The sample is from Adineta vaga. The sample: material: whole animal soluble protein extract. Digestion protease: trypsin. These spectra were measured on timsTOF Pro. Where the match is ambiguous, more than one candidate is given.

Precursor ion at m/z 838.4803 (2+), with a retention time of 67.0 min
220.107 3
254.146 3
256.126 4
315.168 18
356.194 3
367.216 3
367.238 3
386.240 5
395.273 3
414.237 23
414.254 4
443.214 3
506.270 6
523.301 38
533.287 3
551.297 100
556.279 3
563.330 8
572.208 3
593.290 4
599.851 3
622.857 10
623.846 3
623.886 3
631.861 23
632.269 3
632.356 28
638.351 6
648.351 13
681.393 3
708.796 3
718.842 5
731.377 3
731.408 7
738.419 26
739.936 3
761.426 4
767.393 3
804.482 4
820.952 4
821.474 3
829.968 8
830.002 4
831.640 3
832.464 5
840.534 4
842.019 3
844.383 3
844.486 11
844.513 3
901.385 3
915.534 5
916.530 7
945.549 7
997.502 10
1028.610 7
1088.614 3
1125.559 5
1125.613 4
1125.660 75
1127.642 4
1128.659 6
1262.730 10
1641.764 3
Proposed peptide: SINVHPLAIVTAAVDR
ID confidence: 99%
Alternative assignments: nothing close
Modifications: none
Calculated monoisotopic mass: 1674.9417 Da
Share of listed intensity explained: 71%
Backbone bonds with an ion: 8 of 15
Order taken from the database: S1-I2, V10-R16
Annotated peaks:
y7 731.408
y8 844.486
y9 915.534
y10 1028.610
y11 1125.660
y11(2+) 563.330
y12 1262.730
y12(2+) 631.861
y13(2+) 681.393
y14(2+) 738.419
b3 315.168
b4 414.237
b5 551.297
b6 648.351
b7 761.426
b8 832.464
b9 945.549
y12-H2O(2+) 622.857
b5-H2O 533.287
b11-H2O 1127.642
b11-NH3 1128.659
b12-H2O(2+) 599.851
a4 386.240
a5 523.301
precursor-NH3(2+) 829.968